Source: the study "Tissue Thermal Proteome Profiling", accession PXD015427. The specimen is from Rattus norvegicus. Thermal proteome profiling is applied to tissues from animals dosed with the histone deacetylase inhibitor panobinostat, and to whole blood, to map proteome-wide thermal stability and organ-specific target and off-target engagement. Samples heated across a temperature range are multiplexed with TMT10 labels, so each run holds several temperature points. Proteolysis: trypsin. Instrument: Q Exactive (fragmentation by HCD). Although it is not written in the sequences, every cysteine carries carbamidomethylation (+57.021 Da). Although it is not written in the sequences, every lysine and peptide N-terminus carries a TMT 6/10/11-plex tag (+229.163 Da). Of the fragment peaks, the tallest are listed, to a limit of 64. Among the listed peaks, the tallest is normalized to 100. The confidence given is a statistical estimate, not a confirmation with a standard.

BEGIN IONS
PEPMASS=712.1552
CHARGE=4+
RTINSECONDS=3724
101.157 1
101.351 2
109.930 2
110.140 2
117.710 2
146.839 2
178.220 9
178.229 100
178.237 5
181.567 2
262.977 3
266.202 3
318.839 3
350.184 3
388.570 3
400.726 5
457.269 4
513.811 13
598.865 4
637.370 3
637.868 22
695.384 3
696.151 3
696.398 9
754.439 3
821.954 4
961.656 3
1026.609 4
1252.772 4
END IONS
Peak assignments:
b5 2+	400.726
b6 2+	457.269
b7 2+	513.811
b9 2+	598.865
y7 2+	637.868
y8 2+	695.384
p-CH4SO 4+	696.151
p-CH4SO 4+ isotope	696.398
b7	1026.609
Sequence: DRDLAILLGM[+15.9949]LDPAEKDEK (0.90)
Matched intensity: 30%
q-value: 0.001